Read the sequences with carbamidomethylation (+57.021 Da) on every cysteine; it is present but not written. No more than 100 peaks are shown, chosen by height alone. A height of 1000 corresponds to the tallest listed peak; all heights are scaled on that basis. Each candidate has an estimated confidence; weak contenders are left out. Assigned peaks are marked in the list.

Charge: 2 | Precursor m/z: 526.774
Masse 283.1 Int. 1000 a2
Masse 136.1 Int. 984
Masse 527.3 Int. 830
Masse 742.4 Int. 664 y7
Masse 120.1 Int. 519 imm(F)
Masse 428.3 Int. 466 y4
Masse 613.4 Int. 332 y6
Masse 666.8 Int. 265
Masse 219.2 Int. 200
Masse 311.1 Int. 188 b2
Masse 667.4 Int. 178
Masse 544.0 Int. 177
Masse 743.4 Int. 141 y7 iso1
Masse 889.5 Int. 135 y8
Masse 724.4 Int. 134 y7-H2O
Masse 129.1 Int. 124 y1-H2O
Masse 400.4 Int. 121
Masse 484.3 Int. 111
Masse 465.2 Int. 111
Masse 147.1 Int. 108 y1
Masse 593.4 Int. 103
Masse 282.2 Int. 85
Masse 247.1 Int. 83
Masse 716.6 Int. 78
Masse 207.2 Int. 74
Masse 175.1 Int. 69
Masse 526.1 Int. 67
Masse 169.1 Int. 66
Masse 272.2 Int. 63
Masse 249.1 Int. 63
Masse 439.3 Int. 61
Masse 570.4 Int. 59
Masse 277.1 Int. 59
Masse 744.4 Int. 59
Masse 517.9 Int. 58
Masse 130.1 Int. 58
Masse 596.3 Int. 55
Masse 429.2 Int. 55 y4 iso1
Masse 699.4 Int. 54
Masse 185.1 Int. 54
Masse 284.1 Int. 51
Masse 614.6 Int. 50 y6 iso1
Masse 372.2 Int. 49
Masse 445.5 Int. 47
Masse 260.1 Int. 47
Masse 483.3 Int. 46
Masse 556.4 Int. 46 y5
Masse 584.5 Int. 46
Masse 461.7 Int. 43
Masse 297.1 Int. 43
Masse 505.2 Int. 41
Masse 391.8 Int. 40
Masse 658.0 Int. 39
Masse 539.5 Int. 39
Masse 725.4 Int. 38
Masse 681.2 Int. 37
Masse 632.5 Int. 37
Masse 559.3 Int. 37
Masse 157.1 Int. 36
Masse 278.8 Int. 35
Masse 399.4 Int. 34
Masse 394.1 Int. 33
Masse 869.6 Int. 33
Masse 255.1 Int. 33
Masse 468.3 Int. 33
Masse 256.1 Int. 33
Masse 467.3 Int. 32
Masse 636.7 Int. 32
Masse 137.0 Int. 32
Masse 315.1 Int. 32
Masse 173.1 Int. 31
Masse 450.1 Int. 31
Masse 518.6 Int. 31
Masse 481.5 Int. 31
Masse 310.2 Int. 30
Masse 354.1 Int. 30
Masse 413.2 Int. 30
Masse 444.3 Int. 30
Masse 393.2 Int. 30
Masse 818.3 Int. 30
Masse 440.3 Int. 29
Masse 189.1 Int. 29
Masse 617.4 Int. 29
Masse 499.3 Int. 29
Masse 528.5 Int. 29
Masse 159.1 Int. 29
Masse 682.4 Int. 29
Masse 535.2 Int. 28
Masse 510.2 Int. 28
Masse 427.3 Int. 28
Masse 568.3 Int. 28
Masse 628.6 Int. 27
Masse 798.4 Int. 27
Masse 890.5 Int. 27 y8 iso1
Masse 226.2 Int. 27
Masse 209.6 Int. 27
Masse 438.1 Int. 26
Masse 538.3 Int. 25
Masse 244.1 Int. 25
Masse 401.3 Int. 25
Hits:
* YFEGQPAIK 99%
Modified residues: none
Calculated mass: 1051.5338 Da
Backbone bonds with an ion: 6 of 8

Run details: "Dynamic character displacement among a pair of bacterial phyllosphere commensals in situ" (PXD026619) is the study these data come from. The study's record names Rhizobium sp. Leaf68 and Sphingomonas sp. Leaf257. Protein digestion was performed with trypsin. For these measurements the instrument was Orbitrap Fusion and fragmentation was done by HCD. Fragment m/z values are accurate only to about 0.5.